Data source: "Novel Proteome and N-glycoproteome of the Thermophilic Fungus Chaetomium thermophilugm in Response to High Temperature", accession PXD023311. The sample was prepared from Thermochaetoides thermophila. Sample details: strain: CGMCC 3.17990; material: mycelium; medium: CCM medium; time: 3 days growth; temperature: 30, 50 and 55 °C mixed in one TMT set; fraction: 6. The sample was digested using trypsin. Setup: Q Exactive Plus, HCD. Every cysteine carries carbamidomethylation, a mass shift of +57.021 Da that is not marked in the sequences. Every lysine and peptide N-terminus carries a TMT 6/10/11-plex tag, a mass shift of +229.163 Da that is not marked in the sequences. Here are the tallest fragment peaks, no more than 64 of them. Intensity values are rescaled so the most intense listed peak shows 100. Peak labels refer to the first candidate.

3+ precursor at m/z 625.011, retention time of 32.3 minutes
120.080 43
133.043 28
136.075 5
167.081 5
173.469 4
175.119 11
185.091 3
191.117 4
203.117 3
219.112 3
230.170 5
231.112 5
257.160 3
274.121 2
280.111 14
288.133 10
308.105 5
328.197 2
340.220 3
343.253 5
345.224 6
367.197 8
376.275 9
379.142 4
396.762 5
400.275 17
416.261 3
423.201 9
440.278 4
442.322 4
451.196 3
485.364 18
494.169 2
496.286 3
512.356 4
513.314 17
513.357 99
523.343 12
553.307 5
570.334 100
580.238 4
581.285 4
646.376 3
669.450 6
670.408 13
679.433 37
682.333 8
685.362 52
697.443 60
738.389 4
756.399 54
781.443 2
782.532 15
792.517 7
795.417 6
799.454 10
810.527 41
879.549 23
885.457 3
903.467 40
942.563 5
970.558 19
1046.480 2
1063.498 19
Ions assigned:
- imm. F, 120.080
- imm. C(cam), 133.043
- internal PS-H2O, 167.081
- y1, 175.119
- internal PS, 185.091
- internal FA-CO, 191.117
- internal FA, 219.112
- intact tag, 230.170
- y5^2+, 257.160
- internal LC, 274.121
- internal CF-CO, 280.111
- internal CF, 308.105
- y3-NH3, 328.197
- b1, 343.253
- y3, 345.224
- internal CFA, 379.142
- b2, 400.275
- y4, 416.261
- a3, 485.364
- internal CFAD, 494.169
- y5-NH3, 496.286
- y5, 513.314
- b3, 513.357
- y6-NH3, 553.307
- y6, 570.334
- a5, 669.450
- b5-H2O, 679.433
- y7, 685.362
- b5, 697.443
- y8-H2O, 738.389
- y8, 756.399
- a6, 782.532
- b6-H2O, 792.517
- b6, 810.527
- y9-H2O, 885.457
- y9, 903.467
- a7, 942.563
- b7, 970.558
- y10-NH3, 1046.480
- y10, 1063.498
Best hit: LGIPSLCFADGPAGIR
Match probability: 99%
Alternatives: none
Elemental formula: C81[13C]4H138N21[15N]O23S
Calculated mass: 1872.0130 Da
Backbone bonds with an ion: 13 of 15
Taxon: Chaetomium thermophilum
Observed mass: 1872.011 Da
Stretches of unproven order: P4-S5, G14-I15